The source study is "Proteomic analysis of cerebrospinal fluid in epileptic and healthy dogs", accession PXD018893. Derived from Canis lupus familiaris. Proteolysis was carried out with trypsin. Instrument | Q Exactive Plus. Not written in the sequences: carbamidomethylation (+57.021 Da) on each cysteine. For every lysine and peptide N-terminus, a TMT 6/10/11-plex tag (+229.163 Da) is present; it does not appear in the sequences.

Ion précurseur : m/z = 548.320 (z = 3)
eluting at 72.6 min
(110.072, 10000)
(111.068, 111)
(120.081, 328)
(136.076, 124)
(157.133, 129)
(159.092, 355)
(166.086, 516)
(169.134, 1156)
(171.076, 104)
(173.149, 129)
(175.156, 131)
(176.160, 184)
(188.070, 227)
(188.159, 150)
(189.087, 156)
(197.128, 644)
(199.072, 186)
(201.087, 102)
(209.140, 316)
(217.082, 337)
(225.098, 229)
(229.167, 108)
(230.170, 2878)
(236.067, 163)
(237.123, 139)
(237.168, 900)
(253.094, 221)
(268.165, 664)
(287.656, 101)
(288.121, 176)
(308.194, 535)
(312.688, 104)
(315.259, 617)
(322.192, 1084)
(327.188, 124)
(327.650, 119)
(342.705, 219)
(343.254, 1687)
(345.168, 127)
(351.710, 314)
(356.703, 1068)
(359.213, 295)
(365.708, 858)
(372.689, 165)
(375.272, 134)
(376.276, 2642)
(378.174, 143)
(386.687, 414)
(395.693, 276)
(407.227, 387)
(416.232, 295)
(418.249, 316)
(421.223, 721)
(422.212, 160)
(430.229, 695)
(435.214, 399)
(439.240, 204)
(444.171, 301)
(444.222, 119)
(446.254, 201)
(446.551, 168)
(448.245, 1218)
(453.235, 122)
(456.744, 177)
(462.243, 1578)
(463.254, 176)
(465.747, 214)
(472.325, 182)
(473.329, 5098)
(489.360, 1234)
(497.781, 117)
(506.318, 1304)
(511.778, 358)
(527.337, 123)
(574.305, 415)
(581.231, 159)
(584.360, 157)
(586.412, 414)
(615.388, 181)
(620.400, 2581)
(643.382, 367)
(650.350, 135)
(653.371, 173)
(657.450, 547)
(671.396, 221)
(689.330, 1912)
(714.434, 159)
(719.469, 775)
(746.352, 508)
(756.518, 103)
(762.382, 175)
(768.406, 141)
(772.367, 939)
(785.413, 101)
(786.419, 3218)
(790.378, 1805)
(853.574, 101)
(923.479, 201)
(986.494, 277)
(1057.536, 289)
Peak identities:
* 473.329 = y2
* 230.170 = tag ion
* 376.276 = y1
* 689.330 = b4
* 790.378 = b5
* 772.367 = b5-H2O
* 237.168 = y2++
* 268.165 = int. PVA
* 657.450 = y4
* 574.305 = b3
* 586.412 = y3
* 418.249 = a2
* 359.213 = b1
* 1057.536 = b8
* 986.494 = b7
* 762.382 = a5
* 756.518 = y5
* 853.574 = y6
Top candidate: ESQDTPVALPK - confident, 99%
Mods: only the fixed ones; Share of listed intensity explained: 31%; Backbone bonds with an ion: 9 of 10; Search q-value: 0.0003; Protein match: Apolipoprotein A-IV (APOA4, E2RE76); Position in protein: 356-366